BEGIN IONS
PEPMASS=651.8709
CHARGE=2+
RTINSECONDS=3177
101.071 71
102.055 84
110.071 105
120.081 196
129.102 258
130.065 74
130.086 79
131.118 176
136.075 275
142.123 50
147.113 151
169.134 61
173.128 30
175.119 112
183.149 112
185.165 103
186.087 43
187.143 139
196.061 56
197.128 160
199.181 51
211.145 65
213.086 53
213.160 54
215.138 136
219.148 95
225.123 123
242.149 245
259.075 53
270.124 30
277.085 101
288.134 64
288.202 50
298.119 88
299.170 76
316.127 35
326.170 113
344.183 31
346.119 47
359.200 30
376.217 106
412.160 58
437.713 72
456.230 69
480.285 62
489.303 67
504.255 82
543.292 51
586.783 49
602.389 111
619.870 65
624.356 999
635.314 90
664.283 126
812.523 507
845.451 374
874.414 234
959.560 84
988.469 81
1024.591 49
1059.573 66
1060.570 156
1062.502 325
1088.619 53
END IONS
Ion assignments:
101.071: Q immonium
102.055: E immonium
129.102: y1-H2O
130.086: y1-NH3
147.113: y1
187.143: a2
197.128: b2-H2O
215.138: b2
326.170: b3-H2O
344.183: b3
376.217: y3
480.285: y8 2+
489.303: y4
602.389: y5
619.870: precursor-CH4SO 2+
812.523: y7
959.560: y8
1088.619: y9
Top candidate: LTEM[Oxidation]PILLTQK - very strong
Mods: oxidation on M4; Elemental formula: C58H103N13O18S; Theoretical neutral mass: 1301.7265 Da; Precursor error: +0.6 ppm; Bond coverage: 7 of 10; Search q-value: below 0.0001; From protein: Tripeptidyl-peptidase 2 (100122357, A0A7M7IQV3); Residues: 913-923; Species: Nasonia vitripennis; Neutral mass: 1301.727 Da
Likely co-fragmented peptide: IQGC[Carbamidomethyl]PLFESPR, 2+, precursor 652.33. Ions: y1 175.119, b2 242.149, b3 299.170, y5 635.314, y7 845.451, y9 1062.502

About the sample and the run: This sample is of Nasonia vitripennis origin. The digest was prepared with trypsin. Acquired on Q Exactive HF.